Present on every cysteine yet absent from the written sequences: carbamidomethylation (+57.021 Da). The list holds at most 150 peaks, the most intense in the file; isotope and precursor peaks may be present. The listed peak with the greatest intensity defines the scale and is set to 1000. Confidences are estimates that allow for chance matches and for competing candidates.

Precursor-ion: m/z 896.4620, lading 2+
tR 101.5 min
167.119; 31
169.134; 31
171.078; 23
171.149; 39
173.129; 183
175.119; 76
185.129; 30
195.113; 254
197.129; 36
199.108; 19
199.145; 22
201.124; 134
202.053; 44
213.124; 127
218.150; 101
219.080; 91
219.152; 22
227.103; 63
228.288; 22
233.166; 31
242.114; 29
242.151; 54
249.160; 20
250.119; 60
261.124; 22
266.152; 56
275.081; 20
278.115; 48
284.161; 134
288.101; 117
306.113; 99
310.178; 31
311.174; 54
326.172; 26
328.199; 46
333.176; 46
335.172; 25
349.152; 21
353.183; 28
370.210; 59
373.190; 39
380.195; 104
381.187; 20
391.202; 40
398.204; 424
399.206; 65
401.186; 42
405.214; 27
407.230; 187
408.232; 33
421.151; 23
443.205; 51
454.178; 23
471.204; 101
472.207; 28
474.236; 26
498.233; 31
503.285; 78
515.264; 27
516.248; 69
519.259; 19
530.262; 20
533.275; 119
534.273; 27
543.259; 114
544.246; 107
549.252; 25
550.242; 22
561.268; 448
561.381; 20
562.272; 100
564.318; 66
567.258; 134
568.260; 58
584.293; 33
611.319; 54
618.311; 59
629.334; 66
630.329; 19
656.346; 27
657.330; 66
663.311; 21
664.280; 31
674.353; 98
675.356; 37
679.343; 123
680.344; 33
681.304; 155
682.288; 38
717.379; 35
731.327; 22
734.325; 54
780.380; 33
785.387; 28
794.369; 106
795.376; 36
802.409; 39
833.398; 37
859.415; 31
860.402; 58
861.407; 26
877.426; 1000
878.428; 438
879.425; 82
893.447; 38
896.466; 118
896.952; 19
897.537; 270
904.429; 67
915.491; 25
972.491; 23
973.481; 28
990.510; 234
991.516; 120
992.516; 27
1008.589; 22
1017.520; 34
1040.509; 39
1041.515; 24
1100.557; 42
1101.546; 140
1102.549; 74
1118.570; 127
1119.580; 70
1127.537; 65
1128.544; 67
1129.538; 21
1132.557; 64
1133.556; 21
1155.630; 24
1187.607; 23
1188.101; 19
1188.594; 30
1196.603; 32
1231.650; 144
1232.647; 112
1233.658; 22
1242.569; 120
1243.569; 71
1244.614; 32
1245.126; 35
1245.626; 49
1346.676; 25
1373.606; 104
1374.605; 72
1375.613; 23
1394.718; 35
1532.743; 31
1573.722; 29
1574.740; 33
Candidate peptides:
- [Acetyl]-LGANYLQIPVNCPYK (80%)
Neutral mass: 1790.909 Da
Peak assignments:
169.13  PV-CO internal
185.13  a2
195.11  b2-H2O
197.13  PV internal
213.12  b2
242.15  LQ internal
250.12  NY-CO internal
261.12  PY internal
266.15  b3-H2O
275.08  NC internal
278.12  NY internal
284.16  b3
310.18  y2
311.17  PVN internal
349.15  ANY internal
370.21  a4
380.20  b4-H2O
391.20  NYL internal
398.20  b4
399.21  b4 M+1
405.21  YLQ internal
407.23  y3
408.23  y3 M+1
471.20  PVNC internal
472.21  PVNC internal M+1
519.26  NYLQ internal
533.28  a5
534.27  a5 M+1
543.26  b5-H2O
544.25  b5-NH3
549.25  y4-H2O
561.27  b5
562.27  b5 M+1
567.26  y4
568.26  PVNCP internal
656.35  b6-H2O
657.33  b6-NH3
664.28  y5-NH3
674.35  b6
675.36  b6 M+1
681.30  y5
780.38  y6
785.39  b7-NH3
802.41  b7
860.40  y7-NH3
861.41  y7-NH3 M+1
877.43  y7
878.43  y7 M+1
879.43  y7 M+2
896.47  p(2+)
915.49  b8
973.48  y8-NH3
990.51  y8
991.52  y8 M+1
992.52  y8 M+2
1101.55  y9-NH3
1102.55  y9-NH3 M+1
1118.57  y9
1119.58  y9 M+1
1231.65  y10
1232.65  y10 M+1
1233.66  y10 M+2
1394.72  y11

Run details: organism=Bombyx mori. Protein digestion was performed with trypsin. How were the spectra acquired? On Orbitrap Exploris 480, using HCD.